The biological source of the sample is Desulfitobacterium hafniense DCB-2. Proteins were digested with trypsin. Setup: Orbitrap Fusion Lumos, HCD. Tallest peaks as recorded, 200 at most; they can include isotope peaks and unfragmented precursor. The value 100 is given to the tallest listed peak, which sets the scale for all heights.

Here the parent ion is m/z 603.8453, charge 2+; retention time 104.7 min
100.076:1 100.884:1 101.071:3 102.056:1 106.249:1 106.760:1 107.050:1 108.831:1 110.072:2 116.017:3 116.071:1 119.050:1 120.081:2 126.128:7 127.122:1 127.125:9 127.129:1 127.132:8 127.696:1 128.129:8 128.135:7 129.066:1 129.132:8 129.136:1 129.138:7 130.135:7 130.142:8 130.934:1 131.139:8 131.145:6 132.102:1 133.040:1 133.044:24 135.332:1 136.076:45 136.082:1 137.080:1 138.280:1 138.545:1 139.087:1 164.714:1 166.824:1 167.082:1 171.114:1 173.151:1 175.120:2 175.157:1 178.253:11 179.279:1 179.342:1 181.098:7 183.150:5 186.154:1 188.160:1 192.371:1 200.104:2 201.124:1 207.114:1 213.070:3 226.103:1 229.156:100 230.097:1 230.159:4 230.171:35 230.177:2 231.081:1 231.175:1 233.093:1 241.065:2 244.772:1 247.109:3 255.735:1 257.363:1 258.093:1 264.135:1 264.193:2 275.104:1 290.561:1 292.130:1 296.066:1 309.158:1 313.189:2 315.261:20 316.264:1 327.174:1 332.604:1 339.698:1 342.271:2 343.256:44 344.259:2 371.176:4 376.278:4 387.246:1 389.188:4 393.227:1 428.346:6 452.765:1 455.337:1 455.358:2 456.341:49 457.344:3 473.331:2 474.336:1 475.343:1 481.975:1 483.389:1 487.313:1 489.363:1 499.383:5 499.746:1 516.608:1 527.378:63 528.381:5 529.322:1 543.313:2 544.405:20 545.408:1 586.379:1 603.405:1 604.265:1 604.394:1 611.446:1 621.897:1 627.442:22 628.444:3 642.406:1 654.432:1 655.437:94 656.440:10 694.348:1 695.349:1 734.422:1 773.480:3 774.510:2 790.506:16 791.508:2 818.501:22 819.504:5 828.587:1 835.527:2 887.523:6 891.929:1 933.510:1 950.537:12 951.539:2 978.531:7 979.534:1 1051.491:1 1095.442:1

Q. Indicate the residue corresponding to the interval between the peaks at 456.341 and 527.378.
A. The step is 71.037; alanine (A) has residue mass 71.037 and matches it.

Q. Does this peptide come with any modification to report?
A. Yes (a TMT 6/10/11-plex tag on the N-terminus and carbamidomethylation on C6).

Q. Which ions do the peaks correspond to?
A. 132.102 y1, 229.156 y2, 389.188 y3, 343.256 b1, 456.341 b2, 527.378 b3, 655.437 b4, 818.501 b5, 978.531 b6, 371.176 y3-H2O, 315.261 a1, 428.346 a2, 499.383 a3, 627.442 a4, 790.506 a5, 950.537 a6, 200.104 int. AQ, 230.097 int. C[Carbamidomethyl]P-CO, 258.093 int. C[Carbamidomethyl]P, 264.135 int. QY-CO, 292.130 int. QY, 313.189 int. IAQ, 101.071 Q immonium, 133.044 C(cam) immonium, 136.076 Y immonium, 230.171 intact tag, 126.128 reporter ion, 127.122 reporter ion, 127.125 reporter ion, 127.129 reporter ion, 127.132 reporter ion, 128.129 reporter ion, 128.135 reporter ion, 129.132 reporter ion, 129.136 reporter ion, 129.138 reporter ion, 130.135 reporter ion, 130.142 reporter ion, 131.139 reporter ion, 131.145 reporter ion, 137.080 Y immonium 13C, 230.159 y2 13C, 231.175 intact tag 13C, 316.264 a1 13C, 344.259 b1 13C, 457.344 b2 13C, 528.381 b3 13C, 628.444 a4 13C, 656.440 b4 13C, 791.508 a5 13C, 819.504 b5 13C, 951.539 a6 13C, 979.534 b6 13C

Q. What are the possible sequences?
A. [TMT6plex]-IIAQYC[Carbamidomethyl]PL, 0.98